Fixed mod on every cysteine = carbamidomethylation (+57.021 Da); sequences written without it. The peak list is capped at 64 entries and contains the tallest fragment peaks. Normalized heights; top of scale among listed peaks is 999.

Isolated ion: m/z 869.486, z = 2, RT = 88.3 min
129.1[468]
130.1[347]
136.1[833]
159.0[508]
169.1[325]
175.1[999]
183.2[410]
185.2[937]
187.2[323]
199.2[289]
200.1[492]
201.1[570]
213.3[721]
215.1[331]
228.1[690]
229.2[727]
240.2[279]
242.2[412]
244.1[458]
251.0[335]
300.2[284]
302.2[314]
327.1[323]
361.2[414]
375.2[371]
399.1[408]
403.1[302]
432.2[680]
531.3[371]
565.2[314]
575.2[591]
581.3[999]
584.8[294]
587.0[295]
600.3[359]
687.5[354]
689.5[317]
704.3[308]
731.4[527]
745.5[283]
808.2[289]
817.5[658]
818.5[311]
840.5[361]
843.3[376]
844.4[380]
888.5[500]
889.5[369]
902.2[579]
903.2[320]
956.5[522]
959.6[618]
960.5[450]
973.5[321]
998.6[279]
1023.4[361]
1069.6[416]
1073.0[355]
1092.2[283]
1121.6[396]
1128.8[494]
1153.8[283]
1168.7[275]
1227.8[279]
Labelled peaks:
175.1 y1 +R
581.3 y5
843.3 y7 +FD
956.5 y8 +I
1069.6 y9 +L
1168.7 y10 +V
584.8 y10 2+
228.1 b3 +GGL
327.1 b4 +V
200.1 a3
Top candidate: GGLVNEVLIFDGHLVR
Assignment confidence: 90%
Modifications: none | Formula: C79H128N22O22 | Theoretical neutral mass: 1736.9574 Da | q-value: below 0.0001 | Protein match: SnoaL-like domain-containing protein (MSMEI_1397, I7F8I7) | Residues: 98-113 | Residues the ladder does not order: G1-L3, N5-E6, F10-D11, G12-V15

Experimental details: The analysed material came from Mycolicibacterium smegmatis. Recorded for this sample: material: whole cells; medium: Middlebrook 7H9; time: mid-exponential phase (OD600 0.8); genotype: nagA deletion mutant. The sample was digested using trypsin. Instrument | Orbitrap Fusion. Expect fragment mass errors of up to 0.5 m/z.